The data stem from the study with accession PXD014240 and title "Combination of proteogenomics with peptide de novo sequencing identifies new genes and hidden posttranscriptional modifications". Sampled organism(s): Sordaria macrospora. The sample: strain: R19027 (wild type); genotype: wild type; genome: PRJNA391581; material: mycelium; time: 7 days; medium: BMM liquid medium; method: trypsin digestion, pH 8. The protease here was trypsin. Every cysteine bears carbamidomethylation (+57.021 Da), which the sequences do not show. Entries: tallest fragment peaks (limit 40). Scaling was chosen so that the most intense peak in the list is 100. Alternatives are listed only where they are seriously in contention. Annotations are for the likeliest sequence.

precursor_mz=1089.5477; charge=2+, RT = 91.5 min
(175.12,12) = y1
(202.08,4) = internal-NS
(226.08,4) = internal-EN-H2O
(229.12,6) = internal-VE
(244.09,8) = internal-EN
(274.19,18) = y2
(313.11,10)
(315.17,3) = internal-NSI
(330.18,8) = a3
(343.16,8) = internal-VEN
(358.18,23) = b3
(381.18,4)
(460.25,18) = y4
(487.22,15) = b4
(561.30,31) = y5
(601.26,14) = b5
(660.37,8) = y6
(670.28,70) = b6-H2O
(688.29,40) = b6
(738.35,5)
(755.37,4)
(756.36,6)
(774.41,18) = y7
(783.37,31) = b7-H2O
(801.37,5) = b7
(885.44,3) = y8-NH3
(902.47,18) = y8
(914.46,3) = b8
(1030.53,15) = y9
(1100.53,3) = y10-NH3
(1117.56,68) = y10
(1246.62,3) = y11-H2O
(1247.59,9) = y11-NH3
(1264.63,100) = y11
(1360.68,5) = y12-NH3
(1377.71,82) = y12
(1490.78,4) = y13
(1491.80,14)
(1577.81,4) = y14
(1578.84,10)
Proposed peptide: [-18.0106]-EFVENSIIFSQQNVTGEVR
Confidence: 75%